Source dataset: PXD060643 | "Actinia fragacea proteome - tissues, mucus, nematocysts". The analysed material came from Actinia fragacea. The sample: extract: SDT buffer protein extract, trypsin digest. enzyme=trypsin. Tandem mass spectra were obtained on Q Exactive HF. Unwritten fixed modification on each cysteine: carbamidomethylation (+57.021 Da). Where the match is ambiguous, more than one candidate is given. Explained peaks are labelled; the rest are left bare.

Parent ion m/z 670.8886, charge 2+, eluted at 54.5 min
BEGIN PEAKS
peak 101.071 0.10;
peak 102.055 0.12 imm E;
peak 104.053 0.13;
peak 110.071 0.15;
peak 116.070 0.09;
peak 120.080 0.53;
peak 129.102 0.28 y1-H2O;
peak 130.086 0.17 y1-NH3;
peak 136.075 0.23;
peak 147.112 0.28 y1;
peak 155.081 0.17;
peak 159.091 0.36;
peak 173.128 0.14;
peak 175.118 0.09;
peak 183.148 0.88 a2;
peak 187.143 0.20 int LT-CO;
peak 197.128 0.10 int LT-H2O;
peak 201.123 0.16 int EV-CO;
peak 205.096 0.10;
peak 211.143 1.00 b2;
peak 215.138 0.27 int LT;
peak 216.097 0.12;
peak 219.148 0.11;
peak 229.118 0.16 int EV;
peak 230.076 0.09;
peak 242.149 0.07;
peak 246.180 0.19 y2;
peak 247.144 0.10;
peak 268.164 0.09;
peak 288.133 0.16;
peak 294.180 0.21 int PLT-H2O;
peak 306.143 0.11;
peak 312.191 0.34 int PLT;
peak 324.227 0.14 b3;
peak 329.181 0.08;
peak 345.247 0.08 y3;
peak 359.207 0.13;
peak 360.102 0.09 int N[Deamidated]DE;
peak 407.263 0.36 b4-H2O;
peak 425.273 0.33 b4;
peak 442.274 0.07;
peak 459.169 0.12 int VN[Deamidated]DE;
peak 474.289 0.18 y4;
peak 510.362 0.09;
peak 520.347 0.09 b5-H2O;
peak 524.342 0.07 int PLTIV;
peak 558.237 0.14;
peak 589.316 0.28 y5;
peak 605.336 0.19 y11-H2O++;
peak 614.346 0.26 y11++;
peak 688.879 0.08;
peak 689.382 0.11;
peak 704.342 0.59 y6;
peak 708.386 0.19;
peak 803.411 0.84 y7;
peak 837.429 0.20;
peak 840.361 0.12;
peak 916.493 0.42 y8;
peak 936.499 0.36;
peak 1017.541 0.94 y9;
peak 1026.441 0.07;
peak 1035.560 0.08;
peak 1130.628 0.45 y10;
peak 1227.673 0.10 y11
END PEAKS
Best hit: LPLTIVN[Deamidated]DEVVK (prob. 99%)
Molecular formula: C61H105N13O20; Calculated mass: 1339.7599 Da; Mass error: +2.1 ppm